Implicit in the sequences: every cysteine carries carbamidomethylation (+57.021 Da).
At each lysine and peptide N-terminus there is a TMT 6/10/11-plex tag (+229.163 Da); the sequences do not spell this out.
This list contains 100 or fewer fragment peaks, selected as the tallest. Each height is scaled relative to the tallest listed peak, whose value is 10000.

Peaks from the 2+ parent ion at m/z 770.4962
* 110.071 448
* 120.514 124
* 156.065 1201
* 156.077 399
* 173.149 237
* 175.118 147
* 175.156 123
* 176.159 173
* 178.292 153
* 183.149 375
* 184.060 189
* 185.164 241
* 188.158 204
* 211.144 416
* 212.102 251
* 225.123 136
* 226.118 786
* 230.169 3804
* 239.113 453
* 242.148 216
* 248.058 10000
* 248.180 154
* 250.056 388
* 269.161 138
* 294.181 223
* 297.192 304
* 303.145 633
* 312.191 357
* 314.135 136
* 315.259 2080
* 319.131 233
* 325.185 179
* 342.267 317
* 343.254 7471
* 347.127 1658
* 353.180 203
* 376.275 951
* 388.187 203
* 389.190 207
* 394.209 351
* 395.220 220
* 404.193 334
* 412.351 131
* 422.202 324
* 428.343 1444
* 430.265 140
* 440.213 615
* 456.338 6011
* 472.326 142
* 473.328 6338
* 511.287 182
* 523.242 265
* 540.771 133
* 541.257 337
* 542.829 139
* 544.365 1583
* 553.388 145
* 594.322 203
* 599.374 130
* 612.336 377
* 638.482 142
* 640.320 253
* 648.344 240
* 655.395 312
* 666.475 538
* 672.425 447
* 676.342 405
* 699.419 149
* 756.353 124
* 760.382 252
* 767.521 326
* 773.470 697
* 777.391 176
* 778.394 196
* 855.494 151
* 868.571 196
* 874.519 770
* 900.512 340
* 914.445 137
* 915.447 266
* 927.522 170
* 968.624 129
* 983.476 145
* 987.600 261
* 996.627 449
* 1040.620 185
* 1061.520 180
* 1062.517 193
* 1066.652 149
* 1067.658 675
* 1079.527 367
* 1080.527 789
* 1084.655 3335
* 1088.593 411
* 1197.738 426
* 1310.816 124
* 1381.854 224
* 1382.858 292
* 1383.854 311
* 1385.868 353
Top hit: LIPLTTQAPK (99%)
Elemental formula: C66[13C]8H128N14[15N]2O18; Calculated mass: 1538.9802 Da; Intensity explained: 57%; Bonds covered: 9 of 9; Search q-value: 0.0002; Protein: Collagen alpha-1(XII) chain (Col12a1, Q60847); Position in protein: 1746-1755; Precursor neutral mass: 1538.978 Da
Labelled peaks: [(376.275, "y1"), (473.328, "y2"), (544.365, "y3"), (672.425, "y4"), (773.470, "y5"), (874.519, "y6"), (987.600, "y7"), (1084.655, "y8"), (542.829, "y8^2"), (1197.738, "y9"), (599.374, "y9^2"), (343.254, "b1"), (456.338, "b2"), (553.388, "b3"), (666.475, "b4"), (767.521, "b5"), (868.571, "b6"), (996.627, "b7"), (1067.658, "b8"), (655.395, "y4-NH3"), (1066.652, "y8-H2O"), (315.259, "a1"), (428.343, "a2"), (638.482, "a4"), (183.149, "IP-CO internal"), (211.144, "IP internal"), (294.181, "PLT-H2O internal"), (312.191, "PLT internal"), (612.336, "PLTTQA internal"), (230.169, "intact tag")]

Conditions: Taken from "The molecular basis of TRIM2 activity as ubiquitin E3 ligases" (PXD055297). The study's record names Homo sapiens and Mus musculus. Experimental condition: method: TMT isobaric labelling, high pH reversed-phase fractionation, nanoLC-MS/MS DDA; fraction: fraction 7. Peptides were generated by digestion with trypsin. Fragmentation by HCD.